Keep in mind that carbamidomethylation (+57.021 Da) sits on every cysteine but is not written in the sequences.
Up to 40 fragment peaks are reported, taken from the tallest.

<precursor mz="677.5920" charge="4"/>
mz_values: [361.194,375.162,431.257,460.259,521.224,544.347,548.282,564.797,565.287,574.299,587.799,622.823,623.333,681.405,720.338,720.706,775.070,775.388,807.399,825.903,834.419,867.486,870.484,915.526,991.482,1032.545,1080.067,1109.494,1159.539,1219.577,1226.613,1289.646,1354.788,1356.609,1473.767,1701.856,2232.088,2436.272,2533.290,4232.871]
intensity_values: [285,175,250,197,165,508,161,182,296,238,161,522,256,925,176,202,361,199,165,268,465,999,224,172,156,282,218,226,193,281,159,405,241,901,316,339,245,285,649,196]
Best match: SSPNYPKPHPELAYCVWHIQVGK
Chance of being right: 90%
Modified residues: only the fixed ones | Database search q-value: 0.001 | Termini: one end was not made by the enzyme
Fragment ions: 544.35: y_5; 565.29: int WHIQ; 574.30: int PHPEL; 681.41: y_6; 867.49: y_7; 1080.07: y_18^2; 1289.65: y_10; 1473.77: y_12; 2533.29: y_21

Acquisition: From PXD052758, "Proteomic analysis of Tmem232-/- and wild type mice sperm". Species: Mus musculus. Sample details: material: sperm from caudal epididymis; time: 8 weeks old; multiplexed genotypes: Tmem232 knockout and wild type. Proteins were subjected to digestion with trypsin. The instrument in this experiment was timsTOF Pro. Peaks come from MaxQuant's processed lists, in which most multiply charged fragments are given as 1+.